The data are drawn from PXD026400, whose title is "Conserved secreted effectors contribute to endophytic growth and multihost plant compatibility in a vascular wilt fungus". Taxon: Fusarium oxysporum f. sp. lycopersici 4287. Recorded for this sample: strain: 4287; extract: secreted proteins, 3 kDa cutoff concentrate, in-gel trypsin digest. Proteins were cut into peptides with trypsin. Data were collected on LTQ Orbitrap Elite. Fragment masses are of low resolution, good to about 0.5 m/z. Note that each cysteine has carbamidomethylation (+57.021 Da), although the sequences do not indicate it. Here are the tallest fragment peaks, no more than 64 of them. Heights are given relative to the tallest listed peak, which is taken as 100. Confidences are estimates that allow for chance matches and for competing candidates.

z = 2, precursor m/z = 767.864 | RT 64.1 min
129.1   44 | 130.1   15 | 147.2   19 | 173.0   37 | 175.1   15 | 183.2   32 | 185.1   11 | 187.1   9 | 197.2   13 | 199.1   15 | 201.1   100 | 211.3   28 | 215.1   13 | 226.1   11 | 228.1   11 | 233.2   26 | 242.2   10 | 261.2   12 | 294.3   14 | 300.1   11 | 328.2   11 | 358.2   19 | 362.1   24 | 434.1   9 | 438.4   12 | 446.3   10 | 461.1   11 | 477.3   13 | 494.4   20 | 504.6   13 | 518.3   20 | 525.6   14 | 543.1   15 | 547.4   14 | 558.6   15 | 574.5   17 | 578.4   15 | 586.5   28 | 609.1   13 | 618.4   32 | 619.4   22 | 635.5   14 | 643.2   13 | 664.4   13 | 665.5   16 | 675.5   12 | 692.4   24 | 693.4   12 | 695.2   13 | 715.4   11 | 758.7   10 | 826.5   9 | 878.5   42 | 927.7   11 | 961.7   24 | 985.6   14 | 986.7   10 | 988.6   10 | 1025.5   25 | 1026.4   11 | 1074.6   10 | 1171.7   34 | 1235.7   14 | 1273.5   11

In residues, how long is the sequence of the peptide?
13 amino acid residues.

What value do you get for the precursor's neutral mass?
Taking the proton mass 1.00728 off the m/z and then multiplying by 2 gives 1533.713 Da.

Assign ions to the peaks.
{"129.1": "y_1-H2O", "147.2": "y_1", "173.0": "a_2", "183.2": "b_2-H2O", "201.1": "b_2", "362.1": "y_3", "477.3": "y_4", "578.4": "y_5", "618.4": "y_10++", "692.4": "y_6", "693.4": "y_6 13C", "878.5": "y_7", "1025.5": "y_8", "1026.4": "y_8 13C", "1235.7": "y_10"}

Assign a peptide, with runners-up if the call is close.
1. AEVPLM(ox)WNTDNTK - confident

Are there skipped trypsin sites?
It has none.

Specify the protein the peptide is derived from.
Pyrroloquinoline quinone-dependent pyranose dehydrogenase beta-propeller domain-containing protein (FOXG_13063, A0A0J9VTP9), residues 380 to 392.

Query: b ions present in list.
b2.

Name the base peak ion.
Assignment for m/z 201.1: b_2, i.e. the first 2 residues (AE), charge 1+.